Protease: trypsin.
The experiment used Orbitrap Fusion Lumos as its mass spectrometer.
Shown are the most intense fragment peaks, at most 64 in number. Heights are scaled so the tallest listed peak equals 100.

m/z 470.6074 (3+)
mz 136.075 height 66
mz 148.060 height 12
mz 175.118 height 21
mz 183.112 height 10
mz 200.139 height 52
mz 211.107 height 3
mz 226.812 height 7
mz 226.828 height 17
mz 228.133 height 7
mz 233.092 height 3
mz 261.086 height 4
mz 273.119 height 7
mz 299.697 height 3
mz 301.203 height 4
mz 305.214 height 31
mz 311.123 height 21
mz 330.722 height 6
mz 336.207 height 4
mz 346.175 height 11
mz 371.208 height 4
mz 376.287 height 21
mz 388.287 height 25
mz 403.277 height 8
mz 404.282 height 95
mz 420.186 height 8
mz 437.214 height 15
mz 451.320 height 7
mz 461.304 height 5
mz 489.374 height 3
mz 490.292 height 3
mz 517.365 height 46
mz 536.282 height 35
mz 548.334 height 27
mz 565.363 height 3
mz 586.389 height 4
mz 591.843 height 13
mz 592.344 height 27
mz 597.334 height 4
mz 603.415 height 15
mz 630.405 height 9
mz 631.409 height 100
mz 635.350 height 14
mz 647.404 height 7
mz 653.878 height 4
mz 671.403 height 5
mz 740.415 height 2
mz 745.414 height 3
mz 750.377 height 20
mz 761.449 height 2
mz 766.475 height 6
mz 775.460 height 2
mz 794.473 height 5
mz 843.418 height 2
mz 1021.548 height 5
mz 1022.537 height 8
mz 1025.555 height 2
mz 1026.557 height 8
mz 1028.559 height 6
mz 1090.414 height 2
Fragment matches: 175.118 y_1 | 200.139 a_2 | 211.107 b_2-NH3 | 228.133 b_2 | 273.119 y_2-NH3 | 305.214 whole tag | 330.722 b_3^2 | 420.186 y_3-NH3 | 437.214 y_3 | 536.282 y_4 | 591.843 y_7^2 | 635.350 y_5 | 647.404 int K(tmtpro)DV | 750.377 y_6 | 775.460 b_4
Sequence: NIK(tmtpro)DVVFDR 99%
Chemical formula: C57[13C]7H105N15[15N]2O18 | Theoretical neutral mass: 1408.7999 Da | Error: +0.3 ppm | Bonds covered: 6 of 8 | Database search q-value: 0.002 | Protein match: Large ribosomal subunit protein uL18 (rplR, Q6MJ28) | Location: 90-98 | Precursor neutral mass: 1408.800 Da | Residues whose order the peaks leave open: N1-I2, F7-D8